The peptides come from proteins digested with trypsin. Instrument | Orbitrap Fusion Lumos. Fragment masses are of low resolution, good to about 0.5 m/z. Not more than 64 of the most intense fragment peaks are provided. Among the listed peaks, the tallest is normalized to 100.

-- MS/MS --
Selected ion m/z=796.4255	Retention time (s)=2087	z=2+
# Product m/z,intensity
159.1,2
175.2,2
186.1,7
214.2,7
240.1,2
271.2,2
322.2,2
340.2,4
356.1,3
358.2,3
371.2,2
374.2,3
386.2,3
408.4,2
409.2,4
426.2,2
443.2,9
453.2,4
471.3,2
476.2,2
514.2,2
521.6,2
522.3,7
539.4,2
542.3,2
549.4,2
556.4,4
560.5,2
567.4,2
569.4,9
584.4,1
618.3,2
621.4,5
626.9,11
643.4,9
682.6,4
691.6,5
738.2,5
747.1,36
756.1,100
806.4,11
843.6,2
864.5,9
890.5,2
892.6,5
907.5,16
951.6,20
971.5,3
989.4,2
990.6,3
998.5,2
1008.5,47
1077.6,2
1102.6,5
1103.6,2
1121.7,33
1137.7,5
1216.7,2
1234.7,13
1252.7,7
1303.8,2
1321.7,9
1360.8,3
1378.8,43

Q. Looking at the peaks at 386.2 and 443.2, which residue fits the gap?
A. A residue mass of 57.0, that of glycine (G), matches the observed gap of 57.0.

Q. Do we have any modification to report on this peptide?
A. Nope.

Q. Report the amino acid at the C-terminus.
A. Arginine, written R.

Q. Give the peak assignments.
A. {"y9": 1008.5, "y13": 1378.8, "y10": 1121.7, "y8": 907.5, "y11": 1234.7, "y7": 806.4, "y12": 1321.7, "y4": 443.2, "y6": 643.4, "a2": 186.1, "b2": 214.2, "b4-H2O": 340.2, "b5-H2O": 453.2, "b4": 358.2, "y9-H2O": 990.6, "y3": 386.2, "y13-H2O": 1360.8, "y4-NH3": 426.2, "y8-NH3": 890.5, "b6-NH3": 567.4, "y1": 175.2, "y5-NH3": 539.4, "y11-H2O": 1216.7, "b6": 584.4}

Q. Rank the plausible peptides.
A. NVGSLLTTYSIGPNR (secure, 99%)

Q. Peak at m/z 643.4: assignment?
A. The identity of the m/z 643.4 peak is y6: the last 6 residues (SIGPNR), charge 1+.

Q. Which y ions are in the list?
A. y1, y3, y4, y6, y7, y8, y9, y10, y11, y12 and y13.

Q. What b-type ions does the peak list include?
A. b2, b4 and b6.